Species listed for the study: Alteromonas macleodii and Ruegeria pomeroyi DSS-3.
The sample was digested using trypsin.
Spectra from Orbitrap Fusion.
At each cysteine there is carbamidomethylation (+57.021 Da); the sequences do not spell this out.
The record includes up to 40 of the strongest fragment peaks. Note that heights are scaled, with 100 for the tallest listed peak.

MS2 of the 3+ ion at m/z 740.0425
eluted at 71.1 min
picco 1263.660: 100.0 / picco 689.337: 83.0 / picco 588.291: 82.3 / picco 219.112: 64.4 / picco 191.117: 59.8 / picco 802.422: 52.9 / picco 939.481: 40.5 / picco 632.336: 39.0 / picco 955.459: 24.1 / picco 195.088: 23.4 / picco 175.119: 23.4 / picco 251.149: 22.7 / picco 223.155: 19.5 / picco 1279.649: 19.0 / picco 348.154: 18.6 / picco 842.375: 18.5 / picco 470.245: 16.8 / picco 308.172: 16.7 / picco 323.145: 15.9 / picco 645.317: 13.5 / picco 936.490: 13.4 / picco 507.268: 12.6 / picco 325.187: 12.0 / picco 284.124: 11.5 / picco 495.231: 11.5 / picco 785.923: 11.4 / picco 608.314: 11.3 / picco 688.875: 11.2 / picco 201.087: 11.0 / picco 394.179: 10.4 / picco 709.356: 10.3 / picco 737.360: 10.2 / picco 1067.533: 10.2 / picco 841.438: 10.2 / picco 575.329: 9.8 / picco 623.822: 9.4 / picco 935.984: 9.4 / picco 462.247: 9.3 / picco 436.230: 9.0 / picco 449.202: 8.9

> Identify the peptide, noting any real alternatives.
FAETAQGHIPVQHLTPMGQR (prob. 99%)

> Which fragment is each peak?
1263.66 (y11), 689.34 (y6), 588.29 (y5), 219.11 (b2), 191.12 (a2), 802.42 (y7), 939.48 (y8), 632.34 (y11(2+)), 955.46 (b9), 195.09 (internal-GH), 175.12 (y1), 251.15 (internal-HI), 223.16 (internal-HI-28), 1279.65 (b12), 348.15 (b3), 842.38 (b8), 470.25 (y8(2+)), 308.17 (internal-GHI), 323.15 (internal-QGH), 936.49 (y17(2+) 13C), 325.19 (internal-PVQ), 785.92 (y14(2+)), 688.88 (y12(2+)), 201.09 (internal-AE), 394.18 (internal-AQGH), 1067.53 (y9), 841.44 (y15-17(2+)), 575.33 (internal-PVQHL), 623.82 (y11-17(2+)), 935.98 (y17(2+)), 462.25 (internal-PVQH), 436.23 (internal-QGHI), 449.20 (b4)

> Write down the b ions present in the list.
b2, b3, b4, b8, b9 and b12.

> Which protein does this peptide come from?
NLP/P60 family protein (SPO3718, Q5LM46, Ruegeria pomeroyi), residues 105 to 124.